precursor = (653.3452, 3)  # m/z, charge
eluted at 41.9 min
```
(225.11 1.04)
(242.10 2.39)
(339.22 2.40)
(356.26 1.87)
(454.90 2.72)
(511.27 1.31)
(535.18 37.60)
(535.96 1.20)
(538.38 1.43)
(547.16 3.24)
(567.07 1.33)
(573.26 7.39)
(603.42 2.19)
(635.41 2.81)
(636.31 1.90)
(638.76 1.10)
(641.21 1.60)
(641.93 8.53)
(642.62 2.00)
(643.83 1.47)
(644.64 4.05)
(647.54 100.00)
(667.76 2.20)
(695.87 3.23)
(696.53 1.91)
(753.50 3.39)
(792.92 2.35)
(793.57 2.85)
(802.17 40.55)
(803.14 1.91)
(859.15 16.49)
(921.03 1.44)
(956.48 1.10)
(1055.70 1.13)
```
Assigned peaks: 647.54 [precursor-H2O³⁺], 802.17 [y(18)²⁺], 535.18 [y(18)³⁺], 859.15 [y(19)²⁺], 573.26 [y(19)³⁺], 547.16 [y(12)²⁺], 695.87 [y(16)²⁺], 454.90 [y(10)²⁺], 339.22 [b(3)-NH3], 242.10 [b(2)], 792.92 [y(18)-H2O²⁺], 667.76 [y(15)²⁺], 603.42 [y(13)²⁺]
Peptide call: QLNPN(deam)GGAIALGHPVGASGAR (80%); none of these (20%)
Neutral mass: 1957.014 Da

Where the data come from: Experimental condition: medium: YCFA medium. Proteins were digested with trypsin. These are CID spectra. Expect fragment mass errors of up to 0.5 m/z.